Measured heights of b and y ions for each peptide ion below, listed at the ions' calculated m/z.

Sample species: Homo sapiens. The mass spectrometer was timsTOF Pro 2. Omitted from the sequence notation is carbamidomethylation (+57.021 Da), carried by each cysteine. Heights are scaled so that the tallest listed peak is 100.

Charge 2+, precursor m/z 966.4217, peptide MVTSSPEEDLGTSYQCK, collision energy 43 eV
332.16 12 <b3>
419.20 35 <b4>
435.20 50 <y3>
506.23 100 <b5>
598.27 88 <y4>
685.30 97 <y5>
732.32 91 <b7>
786.35 45 <y6>
843.37 77 <y7>
976.39 23 <b9>
1071.48 61 <y9>
1089.48 31 <b10>
1247.55 28 <b12>
1426.62 90 <y12>
1513.65 45 <y13>

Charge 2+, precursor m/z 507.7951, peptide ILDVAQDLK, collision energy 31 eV
227.18 26 <b2>
260.20 19 <y2>
342.20 53 <b3>
375.22 31 <y3>
441.27 19 <b4>
503.28 47 <y4>
574.32 58 <y5>
673.39 70 <y6>
788.41 100 <y7>
901.50 41 <y8>

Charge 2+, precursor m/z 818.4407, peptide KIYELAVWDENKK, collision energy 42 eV
389.25 71 <y3>
405.25 80 <b3>
534.29 100 <b4>
633.32 48 <y5>
647.38 51 <b5>
718.41 65 <b6>
817.48 53 <b7>
819.40 80 <y6>
918.47 64 <y7>
989.51 58 <y8>
1003.56 55 <b8>
1118.59 37 <b9>
1361.67 42 <b11>
1394.70 51 <y11>

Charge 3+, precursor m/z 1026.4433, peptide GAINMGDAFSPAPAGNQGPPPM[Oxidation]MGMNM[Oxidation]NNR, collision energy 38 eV
356.19 62 <b4>
659.28 28 <b7>
662.77 58 <y11 2+>
664.28 56 <y5>
711.29 100 <y12 2+>
730.32 39 <b8>
852.35 42 <y7>
860.85 64 <y15 2+>
889.37 78 <y16 2+>
964.42 26 <b10>
973.41 60 <y18 2+>
983.39 32 <y8>
1057.46 62 <y20 2+>
1100.97 59 <y21 2+>
1132.51 44 <b12>
1174.51 89 <y22 2+>
1227.47 63 <y10>
1421.58 6 <y12>
1599.72 44 <b17>